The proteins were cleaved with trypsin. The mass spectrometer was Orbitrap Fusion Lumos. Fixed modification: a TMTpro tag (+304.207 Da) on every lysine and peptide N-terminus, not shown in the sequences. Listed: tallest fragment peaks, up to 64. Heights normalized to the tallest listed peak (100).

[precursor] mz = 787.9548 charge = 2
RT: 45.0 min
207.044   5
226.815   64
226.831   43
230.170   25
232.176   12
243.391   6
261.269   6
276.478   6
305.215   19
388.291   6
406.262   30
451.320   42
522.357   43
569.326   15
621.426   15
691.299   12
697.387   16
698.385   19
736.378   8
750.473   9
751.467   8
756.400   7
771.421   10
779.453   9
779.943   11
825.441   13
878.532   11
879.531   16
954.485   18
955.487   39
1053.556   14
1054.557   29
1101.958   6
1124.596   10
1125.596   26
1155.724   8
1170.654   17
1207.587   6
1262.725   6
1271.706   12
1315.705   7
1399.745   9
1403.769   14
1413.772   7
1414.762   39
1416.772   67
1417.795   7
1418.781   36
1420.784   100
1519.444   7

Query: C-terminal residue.
K, lysine.

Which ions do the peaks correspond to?
305.215 whole tag, 406.262 b1, 451.320 y1, 522.357 y2, 569.326 b2, 621.426 y3, 697.387 b3, 750.473 y4, 825.441 b4, 878.532 y5, 954.485 b5, 1053.556 b6, 1124.596 b7

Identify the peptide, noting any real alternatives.
TYQQQ[+0.9840]VAK (almost certain)

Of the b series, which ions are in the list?
b1, b2, b3, b4, b5, b6 and b7.

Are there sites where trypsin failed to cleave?
No site was missed.

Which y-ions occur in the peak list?
y1, y2, y3, y4 and y5.

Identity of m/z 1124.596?
The peak at m/z 1124.596 belongs to b7, i.e. the first 7 residues (TYQQQVA), charge 1+.